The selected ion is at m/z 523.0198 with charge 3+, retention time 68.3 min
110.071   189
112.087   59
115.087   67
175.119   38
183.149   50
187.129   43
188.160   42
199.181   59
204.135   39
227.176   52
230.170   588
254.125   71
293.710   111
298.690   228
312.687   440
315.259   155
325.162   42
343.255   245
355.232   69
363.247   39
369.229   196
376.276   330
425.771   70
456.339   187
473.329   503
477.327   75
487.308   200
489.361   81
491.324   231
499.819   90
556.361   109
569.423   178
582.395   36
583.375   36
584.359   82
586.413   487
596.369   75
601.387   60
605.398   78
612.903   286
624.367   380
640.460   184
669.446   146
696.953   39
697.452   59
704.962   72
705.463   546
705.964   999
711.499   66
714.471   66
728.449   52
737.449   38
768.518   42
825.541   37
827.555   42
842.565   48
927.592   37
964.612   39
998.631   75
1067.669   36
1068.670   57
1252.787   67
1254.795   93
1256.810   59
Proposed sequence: (tmt)-ILIAAGGRPIK(tmt) [very high]
Modifications: a TMT 6/10/11-plex tag on the N-terminus and a TMT 6/10/11-plex tag on K11
Elemental formula: C67[13C]8H133N17[15N]2O16
Monoisotopic mass: 1566.0387 Da
Mass error: -0.7 ppm
Matched intensity: 39%
Cleavages seen: 10 of 10
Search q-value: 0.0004
Residues the ladder does not order: none
Peaks accounted for: 112.087 -> immonium R-NH3; 230.170 -> intact tag; 293.710 -> y3²⁺; 315.259 -> a1; 343.255 -> b1; 363.247 -> y4-NH3²⁺; 376.276 -> y1; 456.339 -> b2; 489.361 -> y2; 491.324 -> b8²⁺; 499.819 -> y8²⁺; 556.361 -> y9²⁺; 569.423 -> b3; 586.413 -> y3; 612.903 -> y10²⁺; 640.460 -> b4; 711.499 -> b5; 768.518 -> b6; 825.541 -> b7; 927.592 -> y7; 964.612 -> b8-NH3; 998.631 -> y8

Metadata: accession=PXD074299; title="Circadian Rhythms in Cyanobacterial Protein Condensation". The sample under study is from Synechococcus elongatus PCC 7942 = FACHB-805. Recorded for this sample: strain: PCC 7942; time: dusk; extract: soluble supernatant fraction. Proteins were digested with trypsin. Instrument: Orbitrap Fusion Lumos, HCD.